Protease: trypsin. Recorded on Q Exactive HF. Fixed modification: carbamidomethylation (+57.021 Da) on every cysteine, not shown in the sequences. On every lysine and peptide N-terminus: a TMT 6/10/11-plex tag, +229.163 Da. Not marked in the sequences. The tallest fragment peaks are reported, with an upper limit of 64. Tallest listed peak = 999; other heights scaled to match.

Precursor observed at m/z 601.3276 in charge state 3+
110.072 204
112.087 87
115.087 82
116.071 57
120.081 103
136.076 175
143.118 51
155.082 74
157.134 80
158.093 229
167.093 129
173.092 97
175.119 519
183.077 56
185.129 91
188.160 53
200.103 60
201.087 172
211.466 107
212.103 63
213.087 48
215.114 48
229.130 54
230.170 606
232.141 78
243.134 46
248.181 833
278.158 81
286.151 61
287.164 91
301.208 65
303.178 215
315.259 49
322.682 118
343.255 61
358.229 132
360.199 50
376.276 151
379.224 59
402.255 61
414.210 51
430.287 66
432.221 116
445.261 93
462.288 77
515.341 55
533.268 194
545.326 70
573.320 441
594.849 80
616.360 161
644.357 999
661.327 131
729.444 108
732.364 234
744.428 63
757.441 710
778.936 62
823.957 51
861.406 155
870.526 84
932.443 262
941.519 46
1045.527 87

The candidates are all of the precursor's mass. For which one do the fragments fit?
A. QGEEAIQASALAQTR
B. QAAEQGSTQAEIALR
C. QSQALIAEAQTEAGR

Candidate C, QSQALIAEAQTEAGR.

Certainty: secure, 99%
Ion assignments:
mz,ion
112.087,R-NH3 immonium
157.134,int. AL-CO
158.093,y1-NH3
173.092,int. AE-CO
175.119,y1
183.077,int. AE-H2O
185.129,int. AL
200.103,int. QA
201.087,int. AE
215.114,y2-NH3
230.170,intact tag
232.141,y2
286.151,y3-NH3
303.178,y3
358.229,b1
414.210,y4-H2O
432.221,y4
445.261,b2
533.268,y5
545.326,a3
573.320,b3
616.360,a4
644.357,b4
661.327,y6
729.444,a5
732.364,y7
757.441,b5
861.406,y8
870.526,b6
932.443,y9
1045.527,y10